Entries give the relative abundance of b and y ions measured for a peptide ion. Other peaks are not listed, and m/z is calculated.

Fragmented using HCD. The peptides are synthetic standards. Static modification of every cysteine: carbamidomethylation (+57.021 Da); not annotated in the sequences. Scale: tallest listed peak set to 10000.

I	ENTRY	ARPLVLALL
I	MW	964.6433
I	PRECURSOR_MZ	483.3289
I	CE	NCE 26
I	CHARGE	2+
#1 132.102	1300 "y1"
#2 228.146	100 "b2"
#3 245.186	2000 "y2"
#4 316.223	100 "y3"
#5 325.721	1200 "b6 2+"
#6 361.240	3201 "b7 2+"
#7 417.782	1000 "b8 2+"
#8 537.351	1300 "b5"
#9 650.435	2800 "b6"
#10 721.472	10000 "b7"
#11 834.556	3000 "b8"

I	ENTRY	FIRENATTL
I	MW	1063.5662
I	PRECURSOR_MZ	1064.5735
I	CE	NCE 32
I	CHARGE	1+
#1 261.160	4600 "b2"
#2 417.261	10000 "b3"
#3 546.303	6099 "b4"
#4 660.346	5801 "b5"
#5 731.383	3501 "b6"
#6 804.421	5898 "y7"
#7 832.431	3601 "b7"
#8 917.505	1600 "y8"
#9 933.479	5098 "b8"

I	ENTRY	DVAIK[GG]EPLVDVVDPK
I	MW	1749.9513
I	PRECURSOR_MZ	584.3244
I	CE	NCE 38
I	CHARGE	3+
#1 147.113	900 "y1"
#2 215.103	4900 "b2"
#3 244.166	10000 "y2"
#4 286.140	2500 "b3"
#5 359.193	800 "y3"
#6 399.224	300 "b4"
#7 458.261	700 "y4"
#8 491.284	100 "y9 2+"
#9 557.329	900 "y5"
#10 641.362	200 "b5"
#11 672.356	1899 "y6"
#12 770.404	200 "b6"
#13 771.425	1100 "y7"
#14 867.457	300 "b7"
#15 884.509	200 "y8"
#16 980.541	200 "b8"
#17 981.562	2100 "y9"
#18 1110.604	400 "y10"

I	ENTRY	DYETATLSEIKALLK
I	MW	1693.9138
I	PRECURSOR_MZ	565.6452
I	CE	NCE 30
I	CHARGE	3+
#1 147.113	1600 "y1"
#2 187.144	400 "y3 2+"
#3 260.197	800 "y2"
#4 279.098	4299 "b2"
#5 408.140	1300 "b3"
#6 444.318	700 "y4"
#7 451.289	600 "y8 2+"
#8 507.832	800 "y9 2+"
#9 558.355	3401 "y10 2+"
#10 572.413	500 "y5"
#11 593.874	3999 "y11 2+"
#12 644.398	8599 "y12 2+"
#13 685.497	600 "y6"
#14 708.919	10000 "y13 2+"
#15 814.540	1000 "y7"
#16 901.572	3601 "y8"
#17 1014.656	1200 "y9"
#18 1115.703	800 "y10"
#19 1186.741	500 "y11"

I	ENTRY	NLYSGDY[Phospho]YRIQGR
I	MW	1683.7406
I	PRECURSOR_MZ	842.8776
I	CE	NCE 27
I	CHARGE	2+
#1 175.119	1100 "y1"
#2 228.134	2400 "b2"
#3 360.199	1100 "y3"
#4 391.198	2200 "b3"
#5 473.283	1400 "y4"
#6 478.230	800 "b4"
#7 518.242	2000 "y7 2+"
#8 604.266	1100 "y9 2+"
#9 647.782	4099 "y10 2+"
#10 650.278	1000 "b6"
#11 729.314	10000 "y11 2+"
#12 785.856	2900 "y12 2+"
#13 1035.477	3101 "y7"
#14 1207.526	1400 "y9"
#15 1294.558	4099 "y10"
#16 1457.621	2400 "y11"

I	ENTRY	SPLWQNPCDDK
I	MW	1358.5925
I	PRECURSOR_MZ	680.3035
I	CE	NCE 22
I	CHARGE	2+
#1 147.113	900 "y1"
#2 185.092	3301 "b2"
#3 262.140	4199 "y2"
#4 298.176	7100 "b3"
#5 377.167	1000 "y3"
#6 484.255	5698 "b4"
#7 531.719	1200 "y8 2+"
#8 537.197	500 "y4"
#9 588.261	5498 "y9 2+"
#10 612.314	4700 "b5"
#11 634.250	8101 "y5"
#12 636.788	6001 "y10 2+"
#13 726.357	3799 "b6"
#14 748.293	9302 "y6"
#15 876.352	10000 "y7"
#16 983.440	400 "b8"
#17 1062.431	10000 "y8"
#18 1098.467	2500 "b9"
#19 1175.515	3101 "y9"
#20 1213.494	700 "b10"

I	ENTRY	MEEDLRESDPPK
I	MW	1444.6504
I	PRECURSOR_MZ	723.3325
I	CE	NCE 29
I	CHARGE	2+
#1 147.113	200 "y1"
#2 244.166	1100 "y2"
#3 261.090	100 "b2"
#4 341.218	8799 "y3"
#5 471.256	100 "y8 2+"
#6 553.227	100 "b9 2+"
#7 593.291	200 "y10 2+"
#8 903.388	100 "b7"
#9 941.505	100 "y8"
#10 1105.447	10000 "b9"
#11 1202.499	200 "b10"

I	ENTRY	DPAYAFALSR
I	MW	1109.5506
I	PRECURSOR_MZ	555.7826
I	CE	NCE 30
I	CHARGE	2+
#1 175.119	400 "y1"
#2 213.087	4099 "b2"
#3 262.151	700 "y2"
#4 284.124	7798 "b3"
#5 375.235	800 "y3"
#6 446.272	2000 "y4"
#7 447.187	1500 "b4"
#8 498.269	1400 "y9 2+"
#9 518.225	1300 "b5"
#10 593.341	5200 "y5"
#11 664.378	10000 "y6"
#12 736.330	100 "b7"
#13 827.441	7002 "y7"
#14 898.478	3201 "y8"

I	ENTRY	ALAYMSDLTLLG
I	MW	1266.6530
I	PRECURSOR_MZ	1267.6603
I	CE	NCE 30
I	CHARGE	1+
#1 185.128	3333 "b2"
#2 256.166	10000 "b3"
#3 419.229	8643 "b4"
#4 550.269	6294 "b5"
#5 637.301	1605 "b6"
#6 752.328	7529 "b7"
#7 865.412	4197 "b8"
#8 966.460	4075 "b9"

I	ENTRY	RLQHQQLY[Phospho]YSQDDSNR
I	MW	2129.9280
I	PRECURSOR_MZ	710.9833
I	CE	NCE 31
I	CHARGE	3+
#1 175.119	400 "y1"
#2 268.159	200 "b4 2+"
#3 270.192	300 "b2"
#4 289.162	200 "y2"
#5 332.188	2300 "b5 2+"
#6 376.194	2100 "y3"
#7 396.217	9502 "b6 2+"
#8 398.251	1300 "b3"
#9 411.173	100 "y7 2+"
#10 452.759	5601 "b7 2+"
#11 491.221	1801 "y4"
#12 492.704	200 "y8 2+"
#13 535.310	3501 "b4"
#14 574.274	10000 "b8 2+"
#15 606.248	2300 "y5"
#16 655.806	1400 "b9 2+"
#17 663.369	2600 "b5"
#18 670.761	600 "y10 2+"
#19 699.322	1300 "b10 2+"
#20 734.306	2100 "y6"
#21 791.427	1500 "b6"
#22 798.820	200 "y12 2+"
#23 820.865	400 "b12 2+"
#24 821.338	5698 "y7"
#25 867.349	600 "y13 2+"
#26 878.378	500 "b13 2+"
#27 904.511	600 "b7"
#28 984.402	5498 "y8"
#29 1147.541	700 "b8"
#30 1227.431	2900 "y9"
#31 1310.604	100 "b9"
#32 1340.516	1200 "y10"

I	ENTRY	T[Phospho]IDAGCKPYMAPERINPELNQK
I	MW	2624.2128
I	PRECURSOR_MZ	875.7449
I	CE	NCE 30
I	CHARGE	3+
#1 147.113	1100 "y1"
#2 275.171	600 "y2"
#3 389.214	700 "y3"
#4 502.298	700 "y4"
#5 669.362	400 "y11 2+"
#6 704.881	700 "y12 2+"
#7 728.394	1300 "y6"
#8 770.401	400 "y13 2+"
#9 900.459	10000 "y15 2+"
#10 964.507	1600 "y16 2+"
#11 1044.522	1700 "y17 2+"
#12 1073.033	2700 "y18 2+"
#13 1108.551	2100 "y19 2+"
#14 1166.065	2700 "y20 2+"
#15 1222.607	900 "y21 2+"

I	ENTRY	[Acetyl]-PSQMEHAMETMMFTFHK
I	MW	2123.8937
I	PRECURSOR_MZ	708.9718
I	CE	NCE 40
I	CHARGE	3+
#1 147.113	2500 "y1"
#2 227.103	2400 "b2"
#3 284.172	10000 "y2"
#4 340.182	2500 "y5 2+"
#5 355.161	2400 "b3"
#6 431.240	3301 "y3"
#7 486.202	1899 "b4"
#8 532.288	3601 "y4"
#9 615.244	1000 "b5"
#10 679.356	4199 "y5"
#11 752.303	4399 "b6"
#12 810.397	3201 "y6"
#13 823.340	5801 "b7"
#14 941.437	1600 "y7"
#15 954.381	2400 "b8"
#16 1042.485	1400 "y8"
#17 1083.423	2400 "b9"
#18 1171.527	1000 "y9"
#19 1184.471	900 "b10"
#20 1302.568	1200 "y10"
#21 1373.605	900 "y11"

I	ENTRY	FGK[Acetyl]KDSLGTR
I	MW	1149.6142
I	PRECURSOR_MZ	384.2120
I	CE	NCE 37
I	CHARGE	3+
#1 175.119	5601 "y1"
#2 205.097	500 "b2"
#3 276.167	1000 "y2"
#4 333.188	10000 "y3"
#5 375.203	1500 "b3"
#6 388.717	700 "y7 2+"
#7 446.272	2600 "y4"
#8 473.769	600 "y8 2+"
#9 502.280	500 "y9 2+"
#10 503.298	300 "b4"
#11 533.304	7700 "y5"
#12 618.325	300 "b5"
#13 648.331	7500 "y6"
#14 705.357	300 "b6"
#15 776.426	4800 "y7"